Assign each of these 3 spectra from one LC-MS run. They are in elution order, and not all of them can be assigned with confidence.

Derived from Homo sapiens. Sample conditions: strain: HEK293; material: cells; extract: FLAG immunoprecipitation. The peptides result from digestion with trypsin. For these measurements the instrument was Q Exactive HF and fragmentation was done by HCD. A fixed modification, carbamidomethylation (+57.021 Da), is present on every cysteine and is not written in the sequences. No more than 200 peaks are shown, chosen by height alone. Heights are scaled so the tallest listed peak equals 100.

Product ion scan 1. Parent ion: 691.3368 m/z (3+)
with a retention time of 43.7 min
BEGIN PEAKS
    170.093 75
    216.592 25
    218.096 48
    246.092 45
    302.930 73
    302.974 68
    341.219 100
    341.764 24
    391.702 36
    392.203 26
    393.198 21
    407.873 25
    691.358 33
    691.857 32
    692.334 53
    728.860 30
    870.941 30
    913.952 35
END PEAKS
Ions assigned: a2 (218.096), b2 (246.092), y3 (341.219), y17(2+) (913.952)
Leading candidate: NMSGQVSMGPAFIHHHPPK
Match probability: 0.60
Competing matches: anything else - 0.40

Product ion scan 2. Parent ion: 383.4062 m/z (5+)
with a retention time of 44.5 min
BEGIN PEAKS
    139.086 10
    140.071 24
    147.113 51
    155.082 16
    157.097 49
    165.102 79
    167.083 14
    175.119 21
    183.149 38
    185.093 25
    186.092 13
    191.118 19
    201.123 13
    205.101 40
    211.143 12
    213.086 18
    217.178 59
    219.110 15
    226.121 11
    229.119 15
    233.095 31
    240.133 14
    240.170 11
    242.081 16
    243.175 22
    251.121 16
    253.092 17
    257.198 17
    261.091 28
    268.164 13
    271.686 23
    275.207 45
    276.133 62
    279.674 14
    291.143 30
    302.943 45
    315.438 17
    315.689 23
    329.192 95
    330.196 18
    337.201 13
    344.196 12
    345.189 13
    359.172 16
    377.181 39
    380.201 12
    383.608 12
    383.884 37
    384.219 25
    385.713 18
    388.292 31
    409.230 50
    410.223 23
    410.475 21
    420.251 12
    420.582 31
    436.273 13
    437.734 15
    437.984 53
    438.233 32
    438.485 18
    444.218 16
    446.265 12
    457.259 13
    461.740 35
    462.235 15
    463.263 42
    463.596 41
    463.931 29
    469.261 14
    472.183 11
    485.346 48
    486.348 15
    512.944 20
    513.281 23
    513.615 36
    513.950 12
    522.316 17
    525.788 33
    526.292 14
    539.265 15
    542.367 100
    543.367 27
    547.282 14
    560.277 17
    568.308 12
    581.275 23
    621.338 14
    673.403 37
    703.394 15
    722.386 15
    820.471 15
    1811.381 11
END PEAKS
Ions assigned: y1 (147.113), y4(2+) (243.175), y2-H2O (257.198), int GPL (268.164), y5(2+) (271.686), y2 (275.207), b2 (276.133), y6(2+) (337.201), b3-H2O (359.172), b3 (377.181), y3 (388.292), y8(2+) (446.265), y12(3+) (469.261), y4 (485.346), y4 M+1 (486.348), y13(3+) (512.944), y13(3+) M+1 (513.281), y13(3+) M+2 (513.615), y13(3+) M+3 (513.950), y5 (542.367), y5 M+1 (543.367), y6 (673.403), y12(2+) (703.394), y7 (820.471)
Leading candidate: FQTMEEKKAFMGPLKK
Match probability: 0.99
Mods: none
Protein match: Large ribosomal subunit protein uL3 (RPL3, P39023)
Species: Homo sapiens
Stretches of unproven order: F1-Q2, E5-K8

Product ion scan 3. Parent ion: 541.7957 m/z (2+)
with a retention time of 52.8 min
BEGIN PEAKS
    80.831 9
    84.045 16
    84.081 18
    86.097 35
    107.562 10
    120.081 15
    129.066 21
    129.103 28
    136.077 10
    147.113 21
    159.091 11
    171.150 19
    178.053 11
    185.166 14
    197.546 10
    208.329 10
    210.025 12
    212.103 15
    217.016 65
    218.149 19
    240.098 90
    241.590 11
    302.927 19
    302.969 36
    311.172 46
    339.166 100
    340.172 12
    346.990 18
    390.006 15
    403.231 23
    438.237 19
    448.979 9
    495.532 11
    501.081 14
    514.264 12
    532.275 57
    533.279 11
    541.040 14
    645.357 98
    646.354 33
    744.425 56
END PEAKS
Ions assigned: a1 (84.045), immonium K-NH3 (84.081), immonium L/I (86.097), y1-H2O (129.103), y1 (147.113), a2 (212.103), y2 (218.149), b2 (240.098), a3 (311.172), b3 (339.166), b3 M+1 (340.172), y4 (403.231), b4 (438.237), y5-H2O (514.264), y5 (532.275), y5 M+1 (533.279), y6 (645.357), y7 (744.425)
Leading candidate: (-17.03)-QQVVLENAAK
Match probability: 0.99
Mods: cyclisation to pyroglutamate on the N-terminus
Protein match: Exosome complex component 10 (EXOSC10, Q01780)
Species: Homo sapiens
Stretches of unproven order: Q1-Q2, N7-A8